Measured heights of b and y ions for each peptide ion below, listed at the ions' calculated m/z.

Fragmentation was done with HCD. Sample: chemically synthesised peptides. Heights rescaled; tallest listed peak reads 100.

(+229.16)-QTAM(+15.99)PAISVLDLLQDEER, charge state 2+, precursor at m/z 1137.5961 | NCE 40
[
175.119 (34) y1
304.162 (28) y2
358.229 (56) b1
433.204 (52) y3
459.276 (48) b2
530.314 (75) b3
548.231 (9) y4
676.290 (6) y5
677.349 (18) b4
789.374 (7) y6
845.439 (5) b6
902.458 (100) y7
958.523 (6) b7
1017.485 (10) y8
1045.555 (2) b8
1130.569 (11) y9
1229.637 (8) y10
1316.669 (24) y11
1372.734 (3) b11
1429.753 (10) y12
1500.790 (6) y13
1597.843 (51) y14
]

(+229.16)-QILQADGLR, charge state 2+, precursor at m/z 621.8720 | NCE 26
[
175.119 (14) y1
345.224 (100) y3
358.229 (15) b1
460.251 (2) y4
471.313 (12) b2
531.289 (2) y5
584.397 (11) b3
659.347 (5) y6
712.456 (9) b4
772.431 (11) y7
783.493 (6) b5
885.515 (13) y8
898.520 (89) b6
955.541 (9) b7
1068.625 (11) b8
]

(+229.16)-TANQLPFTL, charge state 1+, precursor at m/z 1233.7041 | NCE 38
[
233.150 (3) y2
331.218 (21) b1
402.255 (20) b2
477.271 (3) y4
516.298 (55) b3
644.357 (100) b4
757.441 (20) b5
854.493 (1) b6
1001.562 (1) b7
]

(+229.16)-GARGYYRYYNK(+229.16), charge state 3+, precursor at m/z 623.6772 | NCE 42
[
257.669 (8) b3++
287.192 (14) b1
358.229 (14) b2
376.276 (100) y1
486.777 (8) y5++
490.319 (87) y2
514.330 (15) b3
527.293 (33) b7++
649.840 (16) y7++
653.382 (60) y3
678.351 (40) y8++
690.357 (24) b9++
747.378 (28) b10++
816.445 (85) y4
897.478 (20) b6
]

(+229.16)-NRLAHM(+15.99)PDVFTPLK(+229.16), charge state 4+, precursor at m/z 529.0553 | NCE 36
[
293.710 (47) y3++
323.515 (7) b6+++
344.234 (4) y4++
376.276 (77) y1
394.208 (51) b8+++
411.251 (15) b5++
427.231 (3) b9+++
484.768 (18) b6++
489.360 (60) y2
586.413 (95) y3
590.808 (100) b8++
640.343 (49) b9++
684.435 (2) b4
687.460 (8) y4
713.877 (24) b10++
715.389 (8) y10++
750.908 (2) y11++
764.401 (3) b11++
821.494 (4) b5
968.530 (3) b6
]

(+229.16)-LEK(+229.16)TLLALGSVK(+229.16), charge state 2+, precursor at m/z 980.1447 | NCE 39
[
343.254 (24) b1
376.276 (100) y1
472.297 (28) b2
475.344 (24) y2
562.376 (21) y3
578.889 (11) b6++
614.407 (18) b7++
619.398 (52) y4
670.950 (7) b8++
699.460 (9) b9++
732.482 (30) y5
742.976 (11) b10++
744.500 (19) y10++
792.510 (2) b11++
803.519 (35) y6
809.021 (14) y11++
829.555 (25) b3
916.603 (21) y7
930.602 (25) b4
1029.687 (12) y8
1043.687 (29) b5
1130.735 (12) y9
1156.771 (34) b6
1227.808 (28) b7
1340.892 (15) b8
1397.913 (7) b9
1484.945 (8) b10
1487.993 (3) y10
1584.014 (3) b11
1617.035 (3) y11
]

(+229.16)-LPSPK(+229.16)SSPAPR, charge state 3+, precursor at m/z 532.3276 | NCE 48
[
175.119 (50) y1
272.172 (31) y2
343.209 (4) y3
343.254 (100) b1
440.262 (32) y4
491.328 (16) b5++
527.339 (18) b3
534.822 (43) y8++
578.361 (27) b7++
614.326 (18) y6
626.864 (49) y10++
662.405 (3) b9++
971.584 (3) y7
1068.636 (8) y8
1155.668 (4) y9
1252.721 (4) y10
]

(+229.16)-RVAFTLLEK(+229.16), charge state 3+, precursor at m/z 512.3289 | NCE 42
[
193.639 (15) b1++
243.174 (3) b2++
278.692 (9) b3++
309.705 (1) y3++
352.226 (11) b4++
376.276 (74) y1
386.271 (10) b1
402.750 (39) b5++
459.292 (27) b6++
485.340 (3) b2
505.318 (100) y2
515.834 (9) b7++
556.377 (6) b3
580.355 (5) b8++
618.402 (60) y3
703.445 (8) b4
731.486 (14) y4
804.493 (15) b5
832.534 (5) y5
917.577 (10) b6
979.603 (1) y6
1030.661 (2) b7
1159.704 (2) b8
]

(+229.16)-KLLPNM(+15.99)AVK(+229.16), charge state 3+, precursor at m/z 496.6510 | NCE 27
[
347.212 (3) y4++
376.276 (39) y1
398.268 (2) b5++
404.233 (5) y5++
452.760 (99) y6++
471.349 (25) b2
471.786 (11) b6++
475.344 (33) y2
507.304 (6) b7++
509.302 (7) y7++
546.381 (26) y3
556.839 (2) b8++
584.433 (100) b3
693.417 (8) y4
795.529 (3) b5
807.460 (4) y5
904.512 (3) y6
]

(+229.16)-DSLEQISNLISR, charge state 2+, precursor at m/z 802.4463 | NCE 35
[
175.119 (73) y1
262.151 (26) y2
345.197 (100) b1
375.235 (13) y3
432.229 (50) b2
488.319 (11) y4
545.313 (41) b3
602.362 (10) y5
674.356 (65) b4
689.394 (30) y6
915.498 (28) b6
930.537 (32) y8
1002.531 (12) b7
1059.579 (24) y9
1116.573 (24) b8
1172.663 (13) y10
1229.657 (18) b9
1259.695 (41) y11
1342.742 (7) b10
1429.774 (11) b11
]

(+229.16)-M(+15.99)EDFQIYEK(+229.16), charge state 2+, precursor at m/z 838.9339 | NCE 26
[
376.276 (71) y1
377.206 (18) b1
505.318 (31) y2
506.248 (14) b2
621.275 (60) b3
668.382 (69) y3
768.344 (13) b4
781.466 (26) y4
896.402 (20) b5
909.524 (16) y5
1009.486 (22) b6
1056.593 (100) y6
1171.620 (21) y7
1300.662 (22) y8
]

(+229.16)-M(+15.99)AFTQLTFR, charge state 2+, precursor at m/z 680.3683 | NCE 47
[
175.119 (100) y1
322.187 (25) y2
423.235 (11) y3
448.243 (10) b2
492.269 (3) y8++
536.319 (7) y4
595.311 (5) b3
664.378 (21) y5
696.359 (3) b4
765.425 (6) y6
824.417 (2) b5
912.494 (6) y7
937.501 (1) b6
983.531 (15) y8
1038.549 (3) b7
]